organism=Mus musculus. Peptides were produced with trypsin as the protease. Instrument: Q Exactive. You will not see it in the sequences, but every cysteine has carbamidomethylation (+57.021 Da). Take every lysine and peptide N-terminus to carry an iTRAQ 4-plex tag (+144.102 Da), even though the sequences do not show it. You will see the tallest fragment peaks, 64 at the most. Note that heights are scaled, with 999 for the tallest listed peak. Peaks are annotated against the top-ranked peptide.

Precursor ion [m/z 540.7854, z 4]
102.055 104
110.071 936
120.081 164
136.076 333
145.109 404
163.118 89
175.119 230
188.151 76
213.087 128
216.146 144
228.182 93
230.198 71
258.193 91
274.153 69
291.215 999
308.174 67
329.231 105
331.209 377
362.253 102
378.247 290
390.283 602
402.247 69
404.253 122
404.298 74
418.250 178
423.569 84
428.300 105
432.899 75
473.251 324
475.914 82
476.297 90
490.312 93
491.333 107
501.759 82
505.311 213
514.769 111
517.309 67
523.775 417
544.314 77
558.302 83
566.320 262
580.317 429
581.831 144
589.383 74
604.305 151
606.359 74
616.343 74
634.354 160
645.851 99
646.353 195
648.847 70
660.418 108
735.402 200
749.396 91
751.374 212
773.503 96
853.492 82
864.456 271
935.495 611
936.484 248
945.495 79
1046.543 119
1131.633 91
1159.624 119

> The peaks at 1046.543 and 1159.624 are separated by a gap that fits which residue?
It works out to 113.081, which fits leucine or isoleucine (L/I) (residue mass 113.084).

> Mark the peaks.
immonium E: 102.06
immonium H: 110.07
intact tag: 145.11
a1: 230.20
b1: 258.19
y1: 291.22
y2: 390.28
b3: 428.30
b10+++: 432.90
b7++: 473.25
b11+++: 475.91
y3: 505.31
b8-H2O++: 514.77
b8++: 523.78
b9++: 580.32
y4-H2O: 616.34
y4: 634.35
b10++: 648.85
y5: 735.40
b7: 945.50
b8: 1046.54
a9: 1131.63
b9: 1159.62

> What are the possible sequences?
LGLMRDDTLHETEDVK
Confidence: 0.99

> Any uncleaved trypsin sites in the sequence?
n = 1; after R5.